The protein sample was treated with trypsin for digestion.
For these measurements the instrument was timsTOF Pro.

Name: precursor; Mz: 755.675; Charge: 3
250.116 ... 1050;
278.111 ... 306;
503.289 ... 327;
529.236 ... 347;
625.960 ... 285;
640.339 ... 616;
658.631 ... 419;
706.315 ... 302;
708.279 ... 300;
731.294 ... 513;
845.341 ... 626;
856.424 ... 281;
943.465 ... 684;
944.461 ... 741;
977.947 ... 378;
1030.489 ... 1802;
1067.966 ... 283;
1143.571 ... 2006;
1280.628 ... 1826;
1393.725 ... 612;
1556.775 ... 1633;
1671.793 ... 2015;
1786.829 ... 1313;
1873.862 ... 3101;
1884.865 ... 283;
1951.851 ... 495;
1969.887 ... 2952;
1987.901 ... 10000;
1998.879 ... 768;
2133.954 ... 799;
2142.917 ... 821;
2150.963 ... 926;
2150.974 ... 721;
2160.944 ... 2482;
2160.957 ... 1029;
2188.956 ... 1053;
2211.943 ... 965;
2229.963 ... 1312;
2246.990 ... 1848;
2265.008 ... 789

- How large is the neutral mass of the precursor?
  2264.003 Da = 3 × (m/z − 1.00728).

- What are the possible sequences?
  * NYNSDDYLHISSESHQISR | firm

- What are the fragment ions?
    503.289 y4
  856.424 y7
  943.465 y8
  1030.489 y9
  1143.571 y10
  1280.628 y11
  1393.725 y12
  1556.775 y13
  1671.793 y14
  1786.829 y15
  1873.862 y16
  1987.901 y17
  2150.974 y18
  278.111 b2
  1969.887 y17-18
  2133.954 y18-17
  250.116 a2
  2265.008 precursor
  529.236 int. DYLH
  944.461 y8 isotope

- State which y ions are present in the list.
  y4, y7, y8, y9, y10, y11, y12, y13, y14, y15, y16, y17 and y18.

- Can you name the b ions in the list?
  b2.